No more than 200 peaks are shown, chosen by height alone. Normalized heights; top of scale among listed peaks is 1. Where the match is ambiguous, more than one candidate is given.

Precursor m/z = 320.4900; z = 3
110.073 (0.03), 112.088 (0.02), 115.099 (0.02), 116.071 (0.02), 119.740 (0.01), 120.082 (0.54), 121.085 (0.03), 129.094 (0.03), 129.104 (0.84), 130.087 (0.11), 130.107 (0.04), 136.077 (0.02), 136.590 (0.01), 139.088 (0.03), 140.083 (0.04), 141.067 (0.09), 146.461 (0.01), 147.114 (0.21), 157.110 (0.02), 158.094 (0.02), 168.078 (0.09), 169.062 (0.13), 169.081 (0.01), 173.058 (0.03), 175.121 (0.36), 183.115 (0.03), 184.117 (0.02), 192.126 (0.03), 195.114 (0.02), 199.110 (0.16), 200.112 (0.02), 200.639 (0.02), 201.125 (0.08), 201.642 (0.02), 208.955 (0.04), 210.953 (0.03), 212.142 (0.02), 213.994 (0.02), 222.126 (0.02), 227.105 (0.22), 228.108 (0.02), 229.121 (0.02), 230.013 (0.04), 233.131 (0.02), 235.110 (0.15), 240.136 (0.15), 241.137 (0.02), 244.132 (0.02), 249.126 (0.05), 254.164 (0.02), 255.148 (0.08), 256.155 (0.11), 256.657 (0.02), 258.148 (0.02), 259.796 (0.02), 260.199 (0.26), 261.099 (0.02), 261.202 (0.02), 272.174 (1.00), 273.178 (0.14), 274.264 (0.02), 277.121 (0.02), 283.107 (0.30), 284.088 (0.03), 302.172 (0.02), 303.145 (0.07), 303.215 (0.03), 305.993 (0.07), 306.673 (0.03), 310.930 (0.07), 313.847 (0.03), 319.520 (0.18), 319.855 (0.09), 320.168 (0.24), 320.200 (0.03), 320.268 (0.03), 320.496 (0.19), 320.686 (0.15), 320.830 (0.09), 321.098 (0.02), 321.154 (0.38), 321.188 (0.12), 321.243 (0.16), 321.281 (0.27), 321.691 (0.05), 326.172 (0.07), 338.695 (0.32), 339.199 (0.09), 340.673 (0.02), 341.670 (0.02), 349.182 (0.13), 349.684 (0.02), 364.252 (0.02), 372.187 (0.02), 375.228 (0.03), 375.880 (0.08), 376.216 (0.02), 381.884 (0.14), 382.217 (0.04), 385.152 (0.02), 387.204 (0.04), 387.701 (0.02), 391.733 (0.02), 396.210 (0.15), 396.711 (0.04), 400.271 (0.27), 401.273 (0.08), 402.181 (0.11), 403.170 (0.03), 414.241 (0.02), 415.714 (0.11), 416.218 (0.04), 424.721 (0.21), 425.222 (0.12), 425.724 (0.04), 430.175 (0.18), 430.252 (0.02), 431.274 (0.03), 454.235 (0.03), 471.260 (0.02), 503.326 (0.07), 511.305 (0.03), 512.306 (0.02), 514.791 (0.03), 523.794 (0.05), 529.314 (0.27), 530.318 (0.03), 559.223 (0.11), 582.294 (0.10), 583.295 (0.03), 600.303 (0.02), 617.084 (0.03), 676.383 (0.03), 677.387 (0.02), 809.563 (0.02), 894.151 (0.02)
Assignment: [Gln->pyro-Glu]-QGDFEKPR - fairly high
Modified residues: cyclisation to pyroglutamate on the N-terminus; Elemental formula: C42H62N12O14; Monoisotopic mass: 958.4508 Da; Precursor error: -2.8 ppm; Intensity explained: 43%; Protein: Epidermal growth factor receptor kinase substrate 8 (EPS8, Q12929); Order taken from the database: none
Fragment assignments: y(1) = 175.121; y(2) = 272.174; y(2)²⁺ = 136.590; y(3) = 400.271; y(3)²⁺ = 200.639; y(4) = 529.314; y(5) = 676.383; y(5)²⁺ = 338.695; y(6)²⁺ = 396.210; y(7)²⁺ = 424.721; b(2) = 169.062; b(3) = 284.088; y(1)-H2O = 157.110; y(1)-NH3 = 158.094; y(2)-H2O = 254.164; y(2)-NH3 = 255.148; y(3)-NH3²⁺ = 192.126; y(4)-H2O = 511.305; y(4)-H2O²⁺ = 256.155; y(6)-H2O²⁺ = 387.204; y(6)-NH3²⁺ = 387.701; y(7)-H2O²⁺ = 415.714; a(2) = 141.067; prec³⁺ = 320.496; int. GD = 173.058; int. EK-H2O = 240.136; int. FE-CO = 249.126; int. EK = 258.148; int. FE = 277.121; R-NH3 immonium = 112.088; F immonium = 120.082; F immonium+i = 121.085; y(4)-H2O²⁺+i = 256.657; y(2)+i = 273.178; prec³⁺+i = 320.830; y(5)²⁺+i = 339.199; y(6)²⁺+i = 396.711; y(3)+i = 401.273; y(7)-H2O²⁺+i = 416.218; y(7)²⁺+i = 425.222; y(7)²⁺+2i = 425.724; y(4)+i = 530.318; y(5)+i = 677.387

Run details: The biological material was derived from Homo sapiens. The technique used to fragment the peptides was HCD.